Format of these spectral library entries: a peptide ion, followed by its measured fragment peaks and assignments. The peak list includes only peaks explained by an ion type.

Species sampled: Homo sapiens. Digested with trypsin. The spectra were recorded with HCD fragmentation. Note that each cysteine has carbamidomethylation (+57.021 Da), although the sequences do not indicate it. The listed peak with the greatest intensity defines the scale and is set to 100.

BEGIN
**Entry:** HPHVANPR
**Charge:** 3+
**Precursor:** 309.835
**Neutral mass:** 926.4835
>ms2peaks
[70.07, 45] "imm. P", [72.08, 100] "imm. V", [87.06, 10] "imm. N", [110.07, 83] "imm. H", [112.09, 5] "imm. R-NH3",
[158.09, 13] "y1-NH3", [175.12, 53] "y1", [186.59, 8] "b3^2+", [235.12, 32] "b2", [255.15, 15] "y2-NH3",
[272.17, 21] "y2", [347.19, 7] "y6^2+", [354.17, 47] "b3-H2O", [369.19, 6] "y3-NH3", [372.18, 19] "b3",
[386.22, 10] "y3", [405.23, 16] "internal PHVA", [457.25, 30] "y4", [556.32, 12] "y5"
END
Assignment confidence: 99%

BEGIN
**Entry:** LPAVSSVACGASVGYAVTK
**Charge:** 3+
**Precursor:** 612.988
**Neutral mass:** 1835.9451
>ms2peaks
[129.10, 43] "y1-H2O", [130.09, 31] "y1-NH3", [133.04, 29] "imm. C(cam)", [136.08, 48] "imm. Y", [141.10, 12] "internal PA-CO",
[143.12, 13] "internal AV-CO", [147.11, 39] "y1", [169.10, 14] "internal PA", [171.11, 13] "internal AV", [201.12, 17] "y4-NH3^2+",
[211.14, 10] "b2", [221.09, 10] "internal GY", [248.16, 38] "y2", [268.17, 15] "internal PAV", [282.18, 11] "b3",
[292.13, 25] "internal GYA", [347.23, 16] "y3", [418.27, 16] "y4", [537.31, 13] "b6-H2O", [581.34, 18] "y5",
[638.35, 100] "y6", [654.38, 23] "b7", [725.42, 13] "b8", [806.44, 10] "y8-H2O", [824.45, 49] "y8",
[942.48, 12] "b10", [952.52, 21] "y10", [1082.54, 12] "b12-H2O"
END
Assignment confidence: 99%

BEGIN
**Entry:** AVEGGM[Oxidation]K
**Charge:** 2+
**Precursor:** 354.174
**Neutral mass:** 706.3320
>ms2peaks
[72.08, 100] "imm. V", [84.05, 19] "imm. E-H2O", [84.08, 43] "imm. K-NH3", [101.11, 3] "imm. K", [102.06, 12] "imm. E",
[129.10, 26] "y1-H2O", [130.09, 17] "y1-NH3", [143.12, 26] "a2", [147.11, 24] "y1", [171.11, 8] "b2",
[230.15, 3] "y2-CH4SO", [294.15, 6] "y2", [344.20, 4] "y4-CH4SO", [408.19, 3] "y4", [473.24, 7] "y5-CH4SO",
[537.23, 4] "y5"
END
Assignment confidence: 95%

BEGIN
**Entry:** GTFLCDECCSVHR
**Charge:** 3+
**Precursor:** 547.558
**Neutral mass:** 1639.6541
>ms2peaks
[120.08, 100] "imm. F", [131.08, 9] "a2", [133.04, 16] "imm. C(cam)", [141.07, 4] "b2-H2O", [159.08, 9] "b2",
[175.12, 31] "y1", [233.17, 19] "internal FL-CO", [261.16, 4] "internal FL", [276.07, 9] "internal CD", [288.13, 16] "b3-H2O",
[306.15, 4] "b3", [312.18, 22] "y2", [405.11, 7] "internal CDE", [411.25, 7] "y3", [465.19, 7] "y7-H2O^2+",
[498.28, 12] "y4", [531.71, 5] "y8^2+", [602.72, 5] "y9-H2O^2+", [603.22, 6] "y9-NH3^2+", [611.73, 28] "y9^2+",
[668.26, 9] "y10^2+", [818.34, 14] "y6", [947.38, 11] "y7", [1062.41, 15] "y8", [1222.44, 7] "y9"
END
Assignment confidence: 99%

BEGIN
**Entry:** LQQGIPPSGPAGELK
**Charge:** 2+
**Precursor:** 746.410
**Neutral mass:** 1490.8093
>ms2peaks
[129.07, 3] "internal AG", [129.10, 11] "y1-H2O", [130.09, 6] "y1-NH3", [141.10, 3] "internal PA-CO", [147.11, 11] "y1",
[169.10, 5] "internal PA", [183.15, 6] "internal IP-CO", [186.09, 6] "internal QG", [211.14, 6] "internal IP", [225.12, 3] "b2-NH3",
[240.10, 6] "internal AGE-H2O", [242.15, 14] "b2", [257.12, 4] "internal QQ", [258.11, 4] "internal AGE", [260.20, 3] "y2",
[299.17, 16] "internal QGI", [339.17, 5] "internal PPSG", [370.21, 4] "b3", [409.22, 3] "b4-H2O", [410.20, 6] "b4-NH3",
[427.23, 12] "b4", [476.76, 7] "y10^2+", [512.32, 8] "a5", [522.31, 4] "b5-H2O", [523.29, 3] "b5-NH3",
[540.32, 6] "b5", [758.41, 4] "y8", [855.46, 7] "y9", [934.50, 6] "y10-H2O", [952.51, 100] "y10",
[1122.61, 3] "y12"
END
Assignment confidence: 99%